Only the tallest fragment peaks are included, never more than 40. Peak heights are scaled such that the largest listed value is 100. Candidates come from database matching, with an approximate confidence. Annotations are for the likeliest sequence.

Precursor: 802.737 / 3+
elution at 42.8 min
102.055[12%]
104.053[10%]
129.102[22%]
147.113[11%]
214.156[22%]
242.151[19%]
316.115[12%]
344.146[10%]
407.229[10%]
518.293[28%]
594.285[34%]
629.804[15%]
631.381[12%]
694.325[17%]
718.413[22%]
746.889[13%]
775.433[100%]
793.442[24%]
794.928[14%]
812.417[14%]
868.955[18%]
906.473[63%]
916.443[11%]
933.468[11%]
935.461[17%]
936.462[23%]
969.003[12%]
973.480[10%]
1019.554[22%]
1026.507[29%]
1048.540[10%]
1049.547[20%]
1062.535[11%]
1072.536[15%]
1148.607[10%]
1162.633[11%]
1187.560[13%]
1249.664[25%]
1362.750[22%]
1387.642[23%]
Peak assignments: 147.113 y1, 518.293 y5, 631.381 y6, 718.413 y7, 775.433 y8, 906.473 y9, 1019.554 y10, 1148.607 y11, 344.146 b3, 916.443 b8, 1072.536 b10, 1187.560 b11, 594.285 b11(2+), 629.804 b12(2+), 1387.642 b13, 694.325 b13(2+), 129.102 y1-H2O, 316.115 int DAE, 102.055 imm. E, 104.053 imm. M
ID: LDDMLKEAGVDAELMGSLGNSIK
Reliability: very strong, 99%
Mods: none; Chemical formula: C101H172N26O37S2; Monoisotopic mass: 2405.1818 Da; Bond coverage: 12 of 22; Source protein: Gliding motility-associated protein GldL (Celly_0758, F0RCB3); Residues: 103-125; Taxon: Cellulophaga lytica; Observed mass: 2405.189 Da; Order not shown by the fragments: L1-D3, M4-A8, G9-V10, G19-I22

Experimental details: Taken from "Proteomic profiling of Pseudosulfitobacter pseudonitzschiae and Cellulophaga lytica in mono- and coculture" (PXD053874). Species listed for the study: Cellulophaga lytica and Pseudosulfitobacter pseudonitzschiae. Experimental condition: material: cells from agar colonies; medium: RMAR agar (1.2% agar). Proteins were proteolysed with trypsin. For these measurements the instrument was Orbitrap Exploris 480 and fragmentation was done by HCD.